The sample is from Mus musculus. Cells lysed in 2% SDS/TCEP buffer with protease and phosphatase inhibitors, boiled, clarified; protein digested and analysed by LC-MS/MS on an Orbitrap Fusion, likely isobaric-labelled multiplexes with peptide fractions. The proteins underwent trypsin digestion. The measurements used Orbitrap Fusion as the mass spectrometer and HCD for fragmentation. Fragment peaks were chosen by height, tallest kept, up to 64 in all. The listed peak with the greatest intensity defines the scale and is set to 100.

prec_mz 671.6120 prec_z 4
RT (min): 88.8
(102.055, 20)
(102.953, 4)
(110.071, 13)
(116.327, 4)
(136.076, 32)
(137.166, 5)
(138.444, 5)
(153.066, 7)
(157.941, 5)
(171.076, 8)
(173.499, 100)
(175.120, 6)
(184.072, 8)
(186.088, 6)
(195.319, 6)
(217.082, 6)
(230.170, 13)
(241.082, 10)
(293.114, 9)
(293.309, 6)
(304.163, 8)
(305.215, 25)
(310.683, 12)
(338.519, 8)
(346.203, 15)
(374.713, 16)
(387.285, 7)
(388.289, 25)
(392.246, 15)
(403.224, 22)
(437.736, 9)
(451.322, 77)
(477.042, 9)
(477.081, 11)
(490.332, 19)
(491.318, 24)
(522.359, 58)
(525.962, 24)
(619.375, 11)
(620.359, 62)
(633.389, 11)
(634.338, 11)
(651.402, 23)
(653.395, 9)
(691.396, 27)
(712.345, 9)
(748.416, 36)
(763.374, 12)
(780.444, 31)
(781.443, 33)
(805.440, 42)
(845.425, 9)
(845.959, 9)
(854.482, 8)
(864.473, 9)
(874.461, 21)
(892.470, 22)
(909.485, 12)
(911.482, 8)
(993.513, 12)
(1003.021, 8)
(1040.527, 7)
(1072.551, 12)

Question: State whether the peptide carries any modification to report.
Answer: Yes. To report: a TMTpro tag on the N-terminus, a TMTpro tag on K11 and a TMTpro tag on K17.

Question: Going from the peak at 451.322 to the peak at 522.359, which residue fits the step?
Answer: Subtraction gives 71.037, which matches the residue mass of alanine (A) (71.037).

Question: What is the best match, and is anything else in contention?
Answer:
- (+304.21)-SVEAGGSTEGK(+304.21)YEEEAK(+304.21) (confident)

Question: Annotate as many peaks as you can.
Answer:
- 451.322: y1
- 620.359: b3
- 522.359: y2
- 805.440: b6
- 748.416: b5
- 781.443: y8^2
- 136.076: immonium Y
- 780.444: y4
- 691.396: b4
- 305.215: intact tag
- 491.318: b2
- 651.402: y3
- 892.470: b7
- 874.461: b7-18
- 102.055: immonium E
- 490.332: int GK(+304.21)
- 392.246: b1
- 1072.551: y6
- 909.485: y5
- 993.513: b8
- 633.389: y3-18
- 619.375: int EGK(+304.21)
- 864.473: a7
- 653.395: int GK(+304.21)Y
- 845.959: y9^2
- 293.114: int YE
- 186.088: int AGG